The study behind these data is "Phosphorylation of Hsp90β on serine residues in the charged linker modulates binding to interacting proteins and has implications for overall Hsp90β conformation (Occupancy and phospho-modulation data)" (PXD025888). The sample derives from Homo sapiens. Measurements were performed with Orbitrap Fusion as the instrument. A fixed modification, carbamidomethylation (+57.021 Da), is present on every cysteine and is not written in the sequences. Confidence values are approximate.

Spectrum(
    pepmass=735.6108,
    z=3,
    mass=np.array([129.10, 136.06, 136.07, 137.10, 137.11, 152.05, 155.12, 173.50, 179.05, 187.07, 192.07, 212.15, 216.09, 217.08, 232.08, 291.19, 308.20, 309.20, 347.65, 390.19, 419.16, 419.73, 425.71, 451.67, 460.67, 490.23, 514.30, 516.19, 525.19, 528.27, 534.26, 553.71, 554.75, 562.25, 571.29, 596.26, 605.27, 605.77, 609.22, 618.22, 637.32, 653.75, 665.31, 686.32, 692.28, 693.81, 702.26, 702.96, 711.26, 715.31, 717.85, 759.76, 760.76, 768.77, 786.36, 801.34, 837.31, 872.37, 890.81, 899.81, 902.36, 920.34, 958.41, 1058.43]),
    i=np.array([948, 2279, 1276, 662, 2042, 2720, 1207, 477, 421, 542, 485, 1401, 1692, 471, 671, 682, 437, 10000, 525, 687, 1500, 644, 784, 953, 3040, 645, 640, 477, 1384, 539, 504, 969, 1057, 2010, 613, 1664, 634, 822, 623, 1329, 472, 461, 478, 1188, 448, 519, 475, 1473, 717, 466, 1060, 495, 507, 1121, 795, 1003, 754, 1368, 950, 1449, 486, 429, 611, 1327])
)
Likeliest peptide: ER(+10)EHCDT(ph)EGEADDFDPGK(+8)
ID confidence: 99%
Elemental formula: C72[13C]12H124N19[15N]6O40PS
Monoisotopic mass: 2203.8120 Da
Mass error: -0.7 ppm
Intensity explained: 55%
Bonds covered: 11 of 17
Protein's organism: Homo sapiens
Neutral mass: 2203.811 Da
Identified fragments: 137.11 = y1-H2O, 155.12 = y1, 187.07 = int(EG), 212.15 = y2, 291.19 = y3-H2O, 309.20 = y3, 419.16 = b6++, 460.67 = b7-H3PO4++, 525.19 = b8-H3PO4++, 534.26 = a4, 553.71 = b9-H3PO4++, 562.25 = b4, 571.29 = y5, 618.22 = b10-H3PO4++, 653.75 = b11-H3PO4++, 686.32 = y6, 711.26 = b12-H3PO4++, 768.77 = b13-H3PO4++, 801.34 = y7, 837.31 = b6, 872.37 = y8, 890.81 = y15++, 899.81 = b15-H3PO4++, 920.34 = b7-H3PO4, 1058.43 = y10